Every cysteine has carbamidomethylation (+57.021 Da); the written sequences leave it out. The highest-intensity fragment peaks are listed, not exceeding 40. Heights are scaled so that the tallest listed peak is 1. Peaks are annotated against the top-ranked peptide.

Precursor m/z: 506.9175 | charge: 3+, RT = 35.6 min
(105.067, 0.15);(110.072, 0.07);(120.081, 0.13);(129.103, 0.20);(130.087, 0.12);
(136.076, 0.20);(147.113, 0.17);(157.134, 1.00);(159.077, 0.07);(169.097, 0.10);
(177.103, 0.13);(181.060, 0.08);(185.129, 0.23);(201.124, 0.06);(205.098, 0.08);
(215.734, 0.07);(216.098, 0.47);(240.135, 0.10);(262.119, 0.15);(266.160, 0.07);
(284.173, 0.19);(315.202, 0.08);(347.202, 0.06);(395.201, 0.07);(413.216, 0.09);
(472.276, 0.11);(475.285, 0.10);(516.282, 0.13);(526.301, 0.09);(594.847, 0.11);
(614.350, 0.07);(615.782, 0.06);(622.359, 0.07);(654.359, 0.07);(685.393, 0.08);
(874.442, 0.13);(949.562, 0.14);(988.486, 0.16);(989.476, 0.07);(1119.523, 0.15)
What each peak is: 147.113 y1 +K, 284.173 y2 +H, 413.216 y3 +E, 526.301 y4 +I, 654.359 y5 +Q, 874.442 y7 +GY, 988.486 y8 +N, 1119.523 y9 +M, 185.129 b2 +AI, 129.103 y1-18, 130.087 y1-17, 266.160 y2-18, 395.201 y3-18, 615.782 y10-17^2, 157.134 a2, 201.124 internal IS, 216.098 internal SQ, 110.072 immonium H, 136.076 immonium Y
First choice: AISQMNGYQIEHK, probability 99%
Molecular formula: C65H103N19O21S
Mass error: +0.7 ppm
Bond coverage: 9 of 12
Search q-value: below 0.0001
Species: Ectocarpus siliculosus
Measured neutral mass: 1517.731 Da
Likely interfering peptide: KEPAPVAAAAAAPVEK (3+), giving 472.276 y4, 614.350 y6, 622.359 b6, 685.393 y7

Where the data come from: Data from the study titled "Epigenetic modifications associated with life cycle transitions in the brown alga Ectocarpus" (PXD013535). The sample is from Ectocarpus siliculosus. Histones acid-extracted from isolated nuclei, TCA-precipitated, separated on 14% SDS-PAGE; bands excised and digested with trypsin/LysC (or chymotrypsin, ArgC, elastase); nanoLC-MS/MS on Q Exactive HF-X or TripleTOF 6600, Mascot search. Sample conditions: strain: Ec32; material: histones from isolated nuclei; extract: acid-extracted histones, SDS-PAGE gel band, protease digest. Proteolytic enzyme: trypsin. Spectra from Q Exactive HF-X, fragmentation method HCD.